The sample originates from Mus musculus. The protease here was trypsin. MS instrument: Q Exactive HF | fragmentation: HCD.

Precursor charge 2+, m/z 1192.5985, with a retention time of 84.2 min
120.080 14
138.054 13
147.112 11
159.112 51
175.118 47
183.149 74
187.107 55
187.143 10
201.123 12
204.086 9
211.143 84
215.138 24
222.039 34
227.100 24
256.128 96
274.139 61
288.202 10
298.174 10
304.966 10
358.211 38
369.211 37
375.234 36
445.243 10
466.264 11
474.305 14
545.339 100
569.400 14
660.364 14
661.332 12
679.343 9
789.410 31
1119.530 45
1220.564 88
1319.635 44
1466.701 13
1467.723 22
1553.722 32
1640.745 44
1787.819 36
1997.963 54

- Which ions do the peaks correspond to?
  y1 +R = 175.118 | y2 +L = 288.202 | y3 +S = 375.234 | y4 +V = 474.305 | y5 +A = 545.339 | y6 +N[+0.9840] = 660.364 | y7 +E = 789.410 | y10 +SQD = 1119.530 | y11 +T = 1220.564 | y12 +V = 1319.635 | y13 +F = 1466.701 | y14 +S = 1553.722 | y15 +S = 1640.745 | y16 +F = 1787.819 | y18 +PI = 1997.963 | b2 +SV = 187.107 | b3 +S = 274.139 | y3-NH3 = 358.211 | b3-H2O = 256.128 | b4-H2O = 369.211 | b5-H2O = 466.264 | a2 = 159.112 | LP-CO internal = 183.149 | SL internal = 201.123 | LP internal = 211.143 | SLP internal = 298.174 | PIFS internal = 445.243 | PIFSSF internal = 679.343 | immonium F = 120.080

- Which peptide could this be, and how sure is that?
  SVSLPIFSSFVTSQDEN[+0.9840]AVSLR
Confidence: 99%

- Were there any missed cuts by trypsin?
  It has none.

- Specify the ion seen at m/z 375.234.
  The peak at m/z 375.234 comes from y3, that is, the last 3 residues (SLR), charge 1+.

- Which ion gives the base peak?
  The peak at m/z 545.339 comes from y5, that is, the last 5 residues (AVSLR), charge 1+.

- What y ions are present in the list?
  y1, y2, y3, y4, y5, y6, y7, y10, y11, y12, y13, y14, y15, y16 and y18.